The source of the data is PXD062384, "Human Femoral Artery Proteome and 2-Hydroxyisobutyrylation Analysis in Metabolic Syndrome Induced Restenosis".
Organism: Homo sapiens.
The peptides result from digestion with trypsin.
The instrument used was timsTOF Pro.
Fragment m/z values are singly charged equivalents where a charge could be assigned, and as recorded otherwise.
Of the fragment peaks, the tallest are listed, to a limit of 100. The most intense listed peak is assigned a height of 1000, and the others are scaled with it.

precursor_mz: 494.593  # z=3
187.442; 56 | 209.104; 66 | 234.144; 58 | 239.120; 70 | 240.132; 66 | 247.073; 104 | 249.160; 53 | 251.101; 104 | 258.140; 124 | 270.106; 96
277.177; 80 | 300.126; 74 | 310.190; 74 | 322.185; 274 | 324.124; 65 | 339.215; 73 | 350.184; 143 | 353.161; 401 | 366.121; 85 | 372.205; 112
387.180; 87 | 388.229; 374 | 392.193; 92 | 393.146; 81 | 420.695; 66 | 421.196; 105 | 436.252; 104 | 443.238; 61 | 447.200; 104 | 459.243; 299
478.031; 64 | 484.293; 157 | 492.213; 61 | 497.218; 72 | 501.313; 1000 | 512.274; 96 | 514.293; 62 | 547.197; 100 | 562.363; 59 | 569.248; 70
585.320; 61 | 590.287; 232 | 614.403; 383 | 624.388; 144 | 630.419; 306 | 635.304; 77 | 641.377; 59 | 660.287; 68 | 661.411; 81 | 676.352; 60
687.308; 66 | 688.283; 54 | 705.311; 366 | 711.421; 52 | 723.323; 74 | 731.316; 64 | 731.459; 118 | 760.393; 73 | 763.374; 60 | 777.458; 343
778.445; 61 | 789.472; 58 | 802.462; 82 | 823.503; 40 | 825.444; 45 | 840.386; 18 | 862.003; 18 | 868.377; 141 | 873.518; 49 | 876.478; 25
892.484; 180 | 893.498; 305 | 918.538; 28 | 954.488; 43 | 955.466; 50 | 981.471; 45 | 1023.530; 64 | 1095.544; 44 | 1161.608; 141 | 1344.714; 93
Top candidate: HALHMDYILVNR
Probability correct: 99%
Alternatives: none close
Molecular formula: C66H104N20O17S; Calculated mass: 1480.7609 Da; Explained intensity: 51%; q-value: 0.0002; Order taken from the database: V10-R12
Fragment assignments:
| m/z | ion |
|---|---|
| 388.229 | y3 +VNR |
| 501.313 | y4 +L |
| 614.403 | y5 +I |
| 777.458 | y6 +Y |
| 892.484 | y7 +D |
| 1023.530 | y8 +M |
| 512.274 | y8++ |
| 1344.714 | y11 +ALH |
| 209.104 | b2 +HA |
| 322.185 | b3 +L |
| 459.243 | b4 +H |
| 590.287 | b5 +M |
| 705.311 | b6 +D |
| 353.161 | b6++ |
| 868.377 | b7 +Y |
| 981.471 | b8 +I |
| 484.293 | y4-NH3 |
| 687.308 | b6-H2O |
| 840.386 | a7 |
| 247.073 | int MD |
| 497.218 | int LHMD |
| 547.197 | int HMDY |